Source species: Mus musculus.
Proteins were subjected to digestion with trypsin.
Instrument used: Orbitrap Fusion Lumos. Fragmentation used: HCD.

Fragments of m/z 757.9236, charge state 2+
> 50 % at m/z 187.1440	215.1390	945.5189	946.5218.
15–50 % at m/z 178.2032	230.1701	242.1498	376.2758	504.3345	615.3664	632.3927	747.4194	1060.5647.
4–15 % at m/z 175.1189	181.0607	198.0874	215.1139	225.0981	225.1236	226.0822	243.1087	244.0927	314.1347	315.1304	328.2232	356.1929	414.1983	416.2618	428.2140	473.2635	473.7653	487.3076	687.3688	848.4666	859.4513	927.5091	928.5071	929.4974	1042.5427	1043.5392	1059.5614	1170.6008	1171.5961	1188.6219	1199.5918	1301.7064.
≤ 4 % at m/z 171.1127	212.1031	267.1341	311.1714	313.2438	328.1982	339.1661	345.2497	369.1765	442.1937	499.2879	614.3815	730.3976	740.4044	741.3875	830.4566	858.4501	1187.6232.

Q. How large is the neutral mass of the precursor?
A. That works out to 1513.833 Da: (m/z − 1.00728) × 2.

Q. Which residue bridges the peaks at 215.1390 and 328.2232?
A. The residue mass of leucine or isoleucine (L/I) is 113.0841, which matches the gap of 113.0842.

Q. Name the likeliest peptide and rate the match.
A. TIIQNPTDQQK[+229.1629]
Estimated probability: 99%

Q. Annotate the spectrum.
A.
y(1) 376.2758
y(2) 504.3345
y(3) 632.3927
y(4) 747.4194
y(5) 848.4666
y(6) 945.5189
y(6)²⁺ 473.2635
y(7) 1059.5614
y(8) 1187.6232
b(2) 215.1390
b(3) 328.2232
y(2)-NH3 487.3076
y(3)-H2O 614.3815
y(3)-NH3 615.3664
y(4)-NH3 730.3976
y(5)-H2O 830.4566
y(6)-H2O 927.5091
y(7)-NH3 1042.5427
y(8)-NH3 1170.6008
a(2) 187.1440
int. NP 212.1031
int. QN-CO 215.1139
int. IQ 242.1498
int. QN 243.1087
int. DQ 244.0927
int. PTD 314.1347
int. IQN 356.1929
int. PTDQ 442.1937
tag ion 230.1701

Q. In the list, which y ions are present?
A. y1, y2, y3, y4, y5, y6, y7 and y8.

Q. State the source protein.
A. Proliferation-associated protein 2G4 (Pa2g4, P50580), residues 200 to 210.

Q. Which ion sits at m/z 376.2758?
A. That's y(1) at m/z 376.2758, in other words the last residue (K), charge 1+.

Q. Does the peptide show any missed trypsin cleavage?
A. None present.